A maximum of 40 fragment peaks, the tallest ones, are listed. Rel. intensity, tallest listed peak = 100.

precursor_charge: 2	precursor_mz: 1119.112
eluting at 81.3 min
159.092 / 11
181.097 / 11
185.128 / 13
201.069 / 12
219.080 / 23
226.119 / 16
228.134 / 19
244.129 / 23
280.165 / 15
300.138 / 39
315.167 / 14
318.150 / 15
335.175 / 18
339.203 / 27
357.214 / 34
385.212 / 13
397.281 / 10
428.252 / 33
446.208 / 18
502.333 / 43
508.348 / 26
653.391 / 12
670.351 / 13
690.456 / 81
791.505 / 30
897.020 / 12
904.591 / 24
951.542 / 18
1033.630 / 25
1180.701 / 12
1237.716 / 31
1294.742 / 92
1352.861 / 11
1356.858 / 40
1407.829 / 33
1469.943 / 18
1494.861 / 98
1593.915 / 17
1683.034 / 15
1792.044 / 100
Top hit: MSVQPTVSLGGFEITPPVVLR[+10.0083] - 99%
Elemental formula: C95[13C]6H167N21[15N]4O29S
Calculated monoisotopic mass: 2236.2165 Da
Share of listed intensity explained: 69%
Bond coverage: 14 of 20
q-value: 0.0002
Organism: Homo sapiens
Measured neutral mass: 2236.209 Da
Order taken from the database: M1-S2, P5-V7, P16-V18, V19-L20
Ion assignments:
159.092 / 11 unassigned
181.097 / 11 unassigned
185.128 / 13 y1
201.069 / 12 b2-H2O
219.080 / 23 b2
226.119 / 16 internal-QP
228.134 / 19 internal-VQ
244.129 / 23 unassigned
280.165 / 15 unassigned
300.138 / 39 b3-H2O
315.167 / 14 internal-SVQ
318.150 / 15 b3
335.175 / 18 unassigned
339.203 / 27 unassigned
357.214 / 34 internal-VSLG
385.212 / 13 internal-PTVS
397.281 / 10 y3
428.252 / 33 unassigned
446.208 / 18 b4
502.333 / 43 unassigned
508.348 / 26 unassigned
653.391 / 12 unassigned
670.351 / 13 unassigned
690.456 / 81 y6
791.505 / 30 y7
897.020 / 12 unassigned
904.591 / 24 y8
951.542 / 18 y18-H2O++
1033.630 / 25 y9
1180.701 / 12 y10
1237.716 / 31 y11
1294.742 / 92 y12
1352.861 / 11 unassigned
1356.858 / 40 unassigned
1407.829 / 33 y13
1469.943 / 18 unassigned
1494.861 / 98 y14
1593.915 / 17 unassigned
1683.034 / 15 unassigned
1792.044 / 100 y17

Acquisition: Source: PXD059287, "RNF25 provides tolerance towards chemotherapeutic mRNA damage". The sample was taken from Homo sapiens. Experimental condition: strain: HAP1; material: cells; dose: 5 µM; time: 4 hours; extract: diGly (ubiquitin remnant) peptide enrichment. Enzyme: trypsin. The measurements used Q Exactive Plus as the mass spectrometer and HCD for fragmentation.